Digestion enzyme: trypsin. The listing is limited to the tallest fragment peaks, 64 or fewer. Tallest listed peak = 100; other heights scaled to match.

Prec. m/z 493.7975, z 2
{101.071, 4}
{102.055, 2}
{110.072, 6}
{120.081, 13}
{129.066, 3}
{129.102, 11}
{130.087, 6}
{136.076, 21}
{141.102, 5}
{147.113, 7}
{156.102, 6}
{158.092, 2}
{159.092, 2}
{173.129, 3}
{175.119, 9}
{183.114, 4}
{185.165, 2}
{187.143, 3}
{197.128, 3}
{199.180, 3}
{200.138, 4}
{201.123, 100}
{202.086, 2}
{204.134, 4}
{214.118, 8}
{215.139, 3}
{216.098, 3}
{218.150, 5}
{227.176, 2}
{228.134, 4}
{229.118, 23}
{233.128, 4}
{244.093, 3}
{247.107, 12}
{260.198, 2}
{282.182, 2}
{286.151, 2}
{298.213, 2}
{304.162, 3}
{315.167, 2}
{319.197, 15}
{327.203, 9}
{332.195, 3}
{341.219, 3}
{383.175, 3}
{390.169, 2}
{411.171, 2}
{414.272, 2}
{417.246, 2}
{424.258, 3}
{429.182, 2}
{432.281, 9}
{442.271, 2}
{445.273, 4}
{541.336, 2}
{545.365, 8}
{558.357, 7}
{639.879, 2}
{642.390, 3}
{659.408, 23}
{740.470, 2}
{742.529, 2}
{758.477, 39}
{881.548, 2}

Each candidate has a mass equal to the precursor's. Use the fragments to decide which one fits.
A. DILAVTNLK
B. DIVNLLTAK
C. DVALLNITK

Option B.

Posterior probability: 99%
Peaks accounted for:
m/z 147.113: y1
m/z 218.150: y2
m/z 319.197: y3
m/z 432.281: y4
m/z 545.365: y5
m/z 659.408: y6
m/z 758.477: y7
m/z 229.118: b2
m/z 129.102: y1-H2O
m/z 130.087: y1-NH3
m/z 200.138: y2-H2O
m/z 414.272: y4-H2O
m/z 740.470: y7-H2O
m/z 201.123: a2
m/z 187.143: internal LT-CO
m/z 197.128: internal LT-H2O
m/z 199.180: internal LL-CO
m/z 214.118: internal VN
m/z 215.139: internal LT
m/z 227.176: internal LL
m/z 228.134: internal NL
m/z 327.203: internal IVN
m/z 341.219: internal NLL